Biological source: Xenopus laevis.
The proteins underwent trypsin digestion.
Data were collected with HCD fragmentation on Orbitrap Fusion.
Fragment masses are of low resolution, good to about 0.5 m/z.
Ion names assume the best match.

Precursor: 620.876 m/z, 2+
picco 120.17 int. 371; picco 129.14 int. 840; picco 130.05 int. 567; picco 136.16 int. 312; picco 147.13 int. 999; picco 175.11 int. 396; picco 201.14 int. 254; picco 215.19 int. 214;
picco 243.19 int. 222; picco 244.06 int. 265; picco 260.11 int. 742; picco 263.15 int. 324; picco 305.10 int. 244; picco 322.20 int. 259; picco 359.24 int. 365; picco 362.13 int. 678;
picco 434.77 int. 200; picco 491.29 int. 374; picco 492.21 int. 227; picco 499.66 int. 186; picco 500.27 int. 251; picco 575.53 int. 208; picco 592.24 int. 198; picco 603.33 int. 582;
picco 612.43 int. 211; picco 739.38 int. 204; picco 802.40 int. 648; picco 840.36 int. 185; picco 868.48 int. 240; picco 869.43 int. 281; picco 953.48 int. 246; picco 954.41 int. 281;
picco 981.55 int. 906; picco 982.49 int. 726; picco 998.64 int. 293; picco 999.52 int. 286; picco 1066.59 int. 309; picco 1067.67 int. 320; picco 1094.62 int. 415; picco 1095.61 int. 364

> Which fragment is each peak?
147.13 [y1], 981.55 [b8], 129.14 [y1-H2O], 260.11 [y2], 1094.62 [b9], 491.29 [b8++], 1095.61 [b9 isotope], 998.64 [y8], 500.27 [y8++], 868.48 [b7], 243.19 [b2 or y2-NH3], 215.19 [a2], 739.38 [y6], 434.77 [b7++]

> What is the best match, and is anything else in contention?
LEQMRPLLIK (99%)

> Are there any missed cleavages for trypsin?
No, none.

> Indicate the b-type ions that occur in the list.
b7, b8 and b9.

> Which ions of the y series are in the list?
y1, y2, y6 and y8.